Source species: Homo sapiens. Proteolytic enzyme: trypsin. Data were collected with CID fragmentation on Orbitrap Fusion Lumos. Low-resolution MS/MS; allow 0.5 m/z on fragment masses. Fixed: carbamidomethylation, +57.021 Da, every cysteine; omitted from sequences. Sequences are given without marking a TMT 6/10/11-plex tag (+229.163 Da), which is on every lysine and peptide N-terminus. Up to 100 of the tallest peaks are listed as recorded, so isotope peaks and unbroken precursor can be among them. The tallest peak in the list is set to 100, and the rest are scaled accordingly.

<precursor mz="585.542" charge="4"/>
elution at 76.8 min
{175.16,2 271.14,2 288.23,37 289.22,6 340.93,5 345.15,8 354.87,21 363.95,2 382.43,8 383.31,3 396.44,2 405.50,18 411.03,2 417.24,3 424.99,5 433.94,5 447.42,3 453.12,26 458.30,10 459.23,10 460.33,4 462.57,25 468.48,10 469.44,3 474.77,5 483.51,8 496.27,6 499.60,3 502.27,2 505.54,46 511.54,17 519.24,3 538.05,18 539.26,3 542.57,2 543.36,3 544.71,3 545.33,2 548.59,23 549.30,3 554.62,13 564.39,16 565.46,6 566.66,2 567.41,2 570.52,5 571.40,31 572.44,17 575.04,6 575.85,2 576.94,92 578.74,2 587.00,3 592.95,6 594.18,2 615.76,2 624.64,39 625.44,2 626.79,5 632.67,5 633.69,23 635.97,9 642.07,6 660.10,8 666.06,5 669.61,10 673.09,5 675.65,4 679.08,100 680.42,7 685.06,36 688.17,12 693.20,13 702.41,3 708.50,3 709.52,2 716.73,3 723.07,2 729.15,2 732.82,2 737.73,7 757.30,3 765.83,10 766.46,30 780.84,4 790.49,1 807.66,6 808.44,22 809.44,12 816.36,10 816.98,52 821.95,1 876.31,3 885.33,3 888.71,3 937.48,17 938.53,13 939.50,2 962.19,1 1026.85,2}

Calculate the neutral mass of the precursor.
A neutral mass of 2338.139 Da follows from (m/z − 1.00728) × 4.

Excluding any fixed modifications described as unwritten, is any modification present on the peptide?
No, there is none to report.

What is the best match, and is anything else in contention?
DLIHTGVANDHEEDFELR
Probability: 0.99
Competing matches: none close

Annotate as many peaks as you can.
y2 288.23; b1 345.15; b4 2+ 354.87; b5 2+ 405.50; y3 417.24; b2 458.30; b11 3+ 468.48; y8 2+ 538.05; a3 543.36; b13 3+ 554.62; y4 564.39; y4 13C 565.46; b3 571.40; b10-H2O 2+ 624.64; b10 2+ 633.69; b16 3+ 685.06; y11 2+ 688.17; b4 708.50; b4 13C 709.52; y13 2+ 765.83; y6 808.44; y14 2+ 816.36; y7 937.48